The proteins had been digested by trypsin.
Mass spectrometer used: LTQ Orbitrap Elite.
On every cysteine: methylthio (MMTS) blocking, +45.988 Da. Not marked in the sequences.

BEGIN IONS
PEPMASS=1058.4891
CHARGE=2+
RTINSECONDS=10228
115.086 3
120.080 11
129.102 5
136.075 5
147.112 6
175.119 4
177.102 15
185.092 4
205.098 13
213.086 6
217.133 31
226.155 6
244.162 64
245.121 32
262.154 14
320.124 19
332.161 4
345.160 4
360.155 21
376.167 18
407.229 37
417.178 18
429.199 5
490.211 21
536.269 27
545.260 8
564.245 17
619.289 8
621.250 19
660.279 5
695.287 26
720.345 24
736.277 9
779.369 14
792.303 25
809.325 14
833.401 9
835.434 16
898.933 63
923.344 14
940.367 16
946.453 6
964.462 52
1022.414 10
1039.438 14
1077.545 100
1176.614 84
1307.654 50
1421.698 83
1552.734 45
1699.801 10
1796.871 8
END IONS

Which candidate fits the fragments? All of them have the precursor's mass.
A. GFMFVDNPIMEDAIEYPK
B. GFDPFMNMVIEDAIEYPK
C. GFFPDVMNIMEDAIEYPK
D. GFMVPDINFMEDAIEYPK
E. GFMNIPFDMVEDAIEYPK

(B)
Match counts for b and y ions: 7 for A, 21 for B, 9 for C, 7 for D and 7 for E.

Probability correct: 99%
Labelled peaks: 147.112 = y1, 244.162 = y2, 407.229 = y3, 536.269 = y4, 964.462 = y8, 1077.545 = y9, 1176.614 = y10, 1307.654 = y11, 1421.698 = y12, 1552.734 = y13, 1699.801 = y14, 1796.871 = y15, 898.933 = y15^2, 205.098 = b2, 320.124 = b3, 417.178 = b4, 564.245 = b5, 695.287 = b6, 809.325 = b7, 940.367 = b8, 1039.438 = b9, 129.102 = y1-18, 226.155 = y2-18, 946.453 = y8-18, 792.303 = b7-17, 923.344 = b8-17, 1022.414 = b9-17, 177.102 = a2, 185.092 = DP-28 internal, 213.086 = DP internal, 345.160 = NMV internal, 360.155 = FDP internal, 376.167 = PFM internal, 429.199 = IEDA internal, 490.211 = PFMN internal, 621.250 = PFMNM internal, 120.080 = F immonium, 136.075 = Y immonium